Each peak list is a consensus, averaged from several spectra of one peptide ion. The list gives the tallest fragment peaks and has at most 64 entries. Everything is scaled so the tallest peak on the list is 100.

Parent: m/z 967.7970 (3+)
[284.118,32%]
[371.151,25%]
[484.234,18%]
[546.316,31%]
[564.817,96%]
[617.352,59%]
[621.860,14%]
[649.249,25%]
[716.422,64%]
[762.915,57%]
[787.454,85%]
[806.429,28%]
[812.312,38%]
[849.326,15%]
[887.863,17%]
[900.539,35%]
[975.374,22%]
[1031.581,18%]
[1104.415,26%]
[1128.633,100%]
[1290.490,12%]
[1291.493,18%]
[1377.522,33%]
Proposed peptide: AYGGDGGAYYEWSPADLPMLAVASIGAAK (prob. 0.90)
Elemental formula: C132H193N31O41S
Calculated monoisotopic mass: 2900.3691 Da
Share of listed intensity explained: 93%
Backbone bonds with an ion: 13 of 28
Residues whose order the peaks leave open: A1-A8, P14-L17, S24-K29
Labelled peaks: 284.118 = int. PAD; 371.151 = int. SPAD; 546.316 = y6; 564.817 = y12^2; 617.352 = y7; 649.249 = b8; 716.422 = y8; 762.915 = y16^2; 787.454 = y9; 806.429 = y17^2; 812.312 = b9; 900.539 = y10; 975.374 = b10; 1031.581 = y11; 1104.415 = b11; 1128.633 = y12; 1290.490 = b12; 1291.493 = b12 isotope; 1377.522 = b13

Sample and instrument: Sample organism: Zea mays. Acquired with CID fragmentation.